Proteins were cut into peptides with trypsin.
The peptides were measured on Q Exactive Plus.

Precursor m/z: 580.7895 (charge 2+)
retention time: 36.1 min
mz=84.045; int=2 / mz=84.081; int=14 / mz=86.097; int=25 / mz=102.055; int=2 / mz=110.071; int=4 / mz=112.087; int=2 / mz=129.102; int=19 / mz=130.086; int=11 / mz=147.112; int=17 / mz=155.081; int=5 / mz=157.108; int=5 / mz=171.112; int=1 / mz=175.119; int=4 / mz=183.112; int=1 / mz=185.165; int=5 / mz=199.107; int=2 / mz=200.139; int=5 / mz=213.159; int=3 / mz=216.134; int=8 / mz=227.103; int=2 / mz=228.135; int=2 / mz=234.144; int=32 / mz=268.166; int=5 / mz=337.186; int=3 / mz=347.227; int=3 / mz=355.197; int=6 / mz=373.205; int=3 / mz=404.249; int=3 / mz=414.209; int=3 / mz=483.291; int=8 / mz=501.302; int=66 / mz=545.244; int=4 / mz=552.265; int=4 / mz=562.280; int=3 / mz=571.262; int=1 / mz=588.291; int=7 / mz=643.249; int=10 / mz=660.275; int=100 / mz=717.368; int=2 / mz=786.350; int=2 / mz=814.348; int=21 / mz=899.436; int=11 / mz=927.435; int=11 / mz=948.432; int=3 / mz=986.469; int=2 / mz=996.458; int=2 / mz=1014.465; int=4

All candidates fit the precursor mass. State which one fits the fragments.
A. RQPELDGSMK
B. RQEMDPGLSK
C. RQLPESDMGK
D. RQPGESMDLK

Pick B, RQEMDPGLSK.

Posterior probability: 0.99
Ion assignments:
ion	m/z
y1 +K	147.11
y2 +S	234.14
y3 +L	347.23
y4 +G	404.25
y5 +P	501.30
b3 +RQE	414.21
b4 +M	545.24
b5 +D	660.28
b7 +PG	814.35
b8 +L	927.44
b9 +S	1014.47
y1-H2O	129.10
y1-NH3	130.09
y2-H2O	216.13
y5-H2O	483.29
b5-NH3	643.25
b9-H2O	996.46
a7	786.35
a8	899.44
a9	986.47
internal-PG	155.08
internal-GL	171.11
internal-PGL	268.17
internal-PGLS	355.20
Imm-E-H2O	84.05
Imm-K-NH3	84.08
Imm-L/I	86.10
Imm-E	102.06
Imm-R-NH3	112.09